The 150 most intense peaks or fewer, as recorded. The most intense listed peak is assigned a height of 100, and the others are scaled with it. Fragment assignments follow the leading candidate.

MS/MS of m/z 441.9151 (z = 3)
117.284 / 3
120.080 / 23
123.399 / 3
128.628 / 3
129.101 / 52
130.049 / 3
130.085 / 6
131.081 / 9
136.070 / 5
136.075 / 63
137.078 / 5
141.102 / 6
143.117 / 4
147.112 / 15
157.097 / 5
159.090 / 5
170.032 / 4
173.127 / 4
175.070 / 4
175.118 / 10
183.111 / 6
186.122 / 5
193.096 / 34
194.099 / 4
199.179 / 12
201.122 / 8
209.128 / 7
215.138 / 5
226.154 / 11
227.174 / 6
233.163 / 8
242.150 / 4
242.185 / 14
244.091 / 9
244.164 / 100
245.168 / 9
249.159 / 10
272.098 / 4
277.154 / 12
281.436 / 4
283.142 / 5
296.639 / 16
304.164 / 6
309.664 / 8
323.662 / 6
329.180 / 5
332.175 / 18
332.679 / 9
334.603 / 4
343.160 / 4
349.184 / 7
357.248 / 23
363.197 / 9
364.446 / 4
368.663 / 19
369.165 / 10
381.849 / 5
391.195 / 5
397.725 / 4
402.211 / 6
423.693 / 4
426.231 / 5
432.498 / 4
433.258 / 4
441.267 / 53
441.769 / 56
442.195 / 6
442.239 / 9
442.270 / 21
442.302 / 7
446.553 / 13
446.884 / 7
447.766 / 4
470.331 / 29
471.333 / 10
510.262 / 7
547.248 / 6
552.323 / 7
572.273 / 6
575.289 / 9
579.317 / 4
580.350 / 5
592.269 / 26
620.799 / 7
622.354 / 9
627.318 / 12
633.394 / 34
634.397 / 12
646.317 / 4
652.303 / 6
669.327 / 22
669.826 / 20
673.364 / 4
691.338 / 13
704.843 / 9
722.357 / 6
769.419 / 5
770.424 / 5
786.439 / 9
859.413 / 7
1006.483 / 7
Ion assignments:
m/z 129.10: y1-H2O+
m/z 130.09: y1-NH3+
m/z 136.08: imm(Y)
m/z 137.08: imm(Y) isotope
m/z 147.11: y1+
m/z 193.10: a1+
m/z 194.10: a1+ isotope
m/z 199.18: LL-CO internal
m/z 226.15: y2-H2O+
m/z 227.17: LL internal
m/z 244.09: QD internal
m/z 244.16: y2+
m/z 245.17: y2+ isotope
m/z 249.16: YL-CO internal
m/z 277.15: YL internal
m/z 296.64: b4++
m/z 343.16: QDV internal
m/z 349.18: b2+
m/z 357.25: y3+
m/z 470.33: y4+
m/z 471.33: y4+ isotope
m/z 552.32: y9++
m/z 592.27: b4+
m/z 633.39: y5+
m/z 634.40: y5+ isotope
m/z 691.34: b5+
Hits:
* (cam)-YKQDVYLLPK [fairly confident, 85%]
Modifications: carbamidomethylation on the N-terminus; Chemical formula: C63H98N14O17; Calculated monoisotopic mass: 1322.7234 Da; Mass error: +0.0 ppm; Intensity explained: 45%; Bonds covered: 8 of 9; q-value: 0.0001; Precursor neutral mass: 1322.723 Da; Residues the ladder does not order: Q3-D4

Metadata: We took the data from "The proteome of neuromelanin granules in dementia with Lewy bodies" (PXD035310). Sample origin: Homo sapiens. Protease used: trypsin. The fragmentation method was HCD, and the measurements were made on Orbitrap Fusion Lumos.